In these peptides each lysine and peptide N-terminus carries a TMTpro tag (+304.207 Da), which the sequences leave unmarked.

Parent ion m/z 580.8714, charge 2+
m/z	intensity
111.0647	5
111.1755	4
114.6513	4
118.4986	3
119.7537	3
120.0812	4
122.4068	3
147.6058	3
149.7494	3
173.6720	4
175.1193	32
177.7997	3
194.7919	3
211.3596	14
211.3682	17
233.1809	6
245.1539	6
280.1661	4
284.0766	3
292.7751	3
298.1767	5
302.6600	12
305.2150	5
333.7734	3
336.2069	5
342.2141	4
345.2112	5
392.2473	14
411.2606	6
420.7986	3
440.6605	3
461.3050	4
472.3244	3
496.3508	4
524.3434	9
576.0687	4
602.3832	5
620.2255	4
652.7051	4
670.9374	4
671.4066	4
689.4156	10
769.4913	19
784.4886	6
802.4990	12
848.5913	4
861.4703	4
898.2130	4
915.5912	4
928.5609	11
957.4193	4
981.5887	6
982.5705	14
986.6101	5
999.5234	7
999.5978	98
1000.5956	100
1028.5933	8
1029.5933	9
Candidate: SPLSLIAR - near certain, 98%
Modifications: only the fixed ones; Calculated mass: 1159.7249 Da; Precursor mass error: +2.8 ppm; Matched intensity: 27%; Protein match: ELAV-like protein 3 (Elavl3, Q60900); Organism: Mus musculus; Precursor neutral mass: 1159.728 Da; Order not fixed by the main ion series: P2-L3
Explained peaks:
111.0647	5	unassigned
111.1755	4	unassigned
114.6513	4	unassigned
118.4986	3	unassigned
119.7537	3	unassigned
120.0812	4	unassigned
122.4068	3	unassigned
147.6058	3	unassigned
149.7494	3	unassigned
173.6720	4	unassigned
175.1193	32	y_1
177.7997	3	unassigned
194.7919	3	unassigned
211.3596	14	unassigned
211.3682	17	unassigned
233.1809	6	unassigned
245.1539	6	unassigned
280.1661	4	internal PLS-H2O
284.0766	3	unassigned
292.7751	3	unassigned
298.1767	5	internal PLS
302.6600	12	unassigned
305.2150	5	tag ion
333.7734	3	unassigned
336.2069	5	unassigned
342.2141	4	y_3-NH3
345.2112	5	unassigned
392.2473	14	b_1
411.2606	6	internal PLSL
420.7986	3	unassigned
440.6605	3	unassigned
461.3050	4	a_2
472.3244	3	y_4
496.3508	4	unassigned
524.3434	9	internal PLSLI
576.0687	4	unassigned
602.3832	5	b_3
620.2255	4	unassigned
652.7051	4	unassigned
670.9374	4	unassigned
671.4066	4	b_4-H2O
689.4156	10	b_4
769.4913	19	y_7
784.4886	6	b_5-H2O
802.4990	12	b_5
848.5913	4	unassigned
861.4703	4	unassigned
898.2130	4	unassigned
915.5912	4	b_6
928.5609	11	unassigned
957.4193	4	unassigned
981.5887	6	unassigned
982.5705	14	unassigned
986.6101	5	b_7
999.5234	7	unassigned
999.5978	98	unassigned
1000.5956	100	unassigned
1028.5933	8	unassigned
1029.5933	9	unassigned

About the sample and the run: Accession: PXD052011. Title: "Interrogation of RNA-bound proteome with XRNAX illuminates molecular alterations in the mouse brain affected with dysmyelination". The sample was prepared from Mus musculus. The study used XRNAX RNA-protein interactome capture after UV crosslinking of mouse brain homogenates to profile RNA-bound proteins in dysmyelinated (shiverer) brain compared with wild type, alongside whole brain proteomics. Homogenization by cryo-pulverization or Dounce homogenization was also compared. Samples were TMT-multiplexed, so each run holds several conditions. Sample details: material: whole brain. The proteins were cleaved with trypsin. Tandem mass spectra were obtained on Q Exactive HF-X by means of HCD fragmentation.